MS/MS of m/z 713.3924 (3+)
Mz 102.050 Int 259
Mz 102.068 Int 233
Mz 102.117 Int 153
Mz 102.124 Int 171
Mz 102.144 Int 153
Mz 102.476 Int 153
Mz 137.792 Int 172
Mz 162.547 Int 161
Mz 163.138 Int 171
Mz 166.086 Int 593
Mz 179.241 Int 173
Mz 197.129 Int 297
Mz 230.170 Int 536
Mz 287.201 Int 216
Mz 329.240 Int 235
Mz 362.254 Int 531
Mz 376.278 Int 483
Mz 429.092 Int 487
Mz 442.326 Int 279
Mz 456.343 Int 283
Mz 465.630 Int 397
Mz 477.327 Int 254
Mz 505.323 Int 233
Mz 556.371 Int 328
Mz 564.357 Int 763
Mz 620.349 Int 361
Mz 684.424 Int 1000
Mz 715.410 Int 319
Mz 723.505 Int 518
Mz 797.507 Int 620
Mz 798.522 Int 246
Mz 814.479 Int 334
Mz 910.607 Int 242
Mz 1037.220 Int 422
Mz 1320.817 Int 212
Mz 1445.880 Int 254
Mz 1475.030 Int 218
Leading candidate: [+229.1629]-VINQILTEMDGMSTK[+229.1629]
Chance of being right: 0.99
Modified residues: a TMT 6/10/11-plex tag on the N-terminus and a TMT 6/10/11-plex tag on K15 | Formula: C86[13C]8H162N20[15N]2O29S2 | Calculated mass: 2137.1529 Da | Bonds covered: 9 of 14 | Neutral mass: 2137.155 Da | Stretches of unproven order: T7-M12
Peak annotations:
| m/z | ion |
|---|---|
| 230.170 | intact tag |
| 329.240 | b1 |
| 376.278 | y1 |
| 442.326 | b2 |
| 477.327 | y2 |
| 556.371 | b3 |
| 564.357 | y3 |
| 684.424 | b4 |
| 797.507 | b5 |
| 910.607 | b6 |

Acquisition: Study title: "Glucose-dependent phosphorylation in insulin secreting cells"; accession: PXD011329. The material is from Rattus norvegicus. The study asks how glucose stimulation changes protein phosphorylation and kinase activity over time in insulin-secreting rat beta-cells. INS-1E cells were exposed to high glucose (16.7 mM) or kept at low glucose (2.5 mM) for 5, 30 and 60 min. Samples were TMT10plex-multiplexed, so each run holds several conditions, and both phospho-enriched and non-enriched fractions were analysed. Experimental condition: strain: INS-1E; material: cell lysate; medium: Krebs-Ringer bicarbonate HEPES buffer; multiplexed conditions: high glucose 16.7 mM and low glucose 2.5 mM at 5, 30 and 60 min. Proteolysis: trypsin. Spectra from LTQ Orbitrap Elite.